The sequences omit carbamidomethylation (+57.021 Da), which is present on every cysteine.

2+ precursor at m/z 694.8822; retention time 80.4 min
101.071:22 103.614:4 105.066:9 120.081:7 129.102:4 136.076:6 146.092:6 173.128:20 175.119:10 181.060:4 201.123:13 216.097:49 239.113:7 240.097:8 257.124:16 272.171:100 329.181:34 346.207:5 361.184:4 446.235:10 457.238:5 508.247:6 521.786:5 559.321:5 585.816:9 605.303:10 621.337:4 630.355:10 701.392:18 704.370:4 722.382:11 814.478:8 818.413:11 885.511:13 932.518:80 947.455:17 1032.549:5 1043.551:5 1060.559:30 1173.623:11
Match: SLQQPITLFGER
Assignment confidence: secure
Modifications: none
Matched intensity: 42%
Backbone bonds with an ion: 8 of 11
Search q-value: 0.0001
Source protein: Pre-mRNA processing factor 4 (PRP4)-like domain-containing protein (AXG93_3233s1000, A0A176WCK7)
Location: 155-166
Measured neutral mass: 1387.750 Da
Stretches of unproven order: S1-L2, P5-I6, G10-E11
Fragment assignments:
- 175.119: y1
- 361.184: y3
- 508.247: y4
- 621.337: y5
- 722.382: y6
- 932.518: y8
- 201.123: b2
- 329.181: b3
- 457.238: b4
- 704.370: y6-H2O
- 1043.551: y9-NH3
- 521.786: y9-H2O 2+
- 585.816: y10-H2O 2+
- 173.128: a2
- 257.124: internal-QQ
- 101.071: immonium Q
- 120.081: immonium F
Probably co-isolated: SQLLENVFADPR, 2+, precursor 694.86. Ions: b2 216.097, y2 272.171, y5 605.303, y7 818.413, y8 947.455, y10 1173.623

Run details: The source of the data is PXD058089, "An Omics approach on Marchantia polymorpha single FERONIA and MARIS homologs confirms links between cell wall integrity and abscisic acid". Sample from Marchantia polymorpha. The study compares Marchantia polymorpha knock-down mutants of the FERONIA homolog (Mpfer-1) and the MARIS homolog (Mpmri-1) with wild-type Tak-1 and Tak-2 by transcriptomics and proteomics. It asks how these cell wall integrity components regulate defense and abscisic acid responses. Recorded for this sample: run type: fraction series; material: thallus with rhizoids; pooled conditions: Tak-1, Tak-2, Mpfer-1, Mpmri-1; extract: strong cation exchange fractionation; fraction: SCX fraction 8. Proteins were subjected to digestion with trypsin. Fragmentation was carried out by HCD, with Q Exactive Plus as the instrument.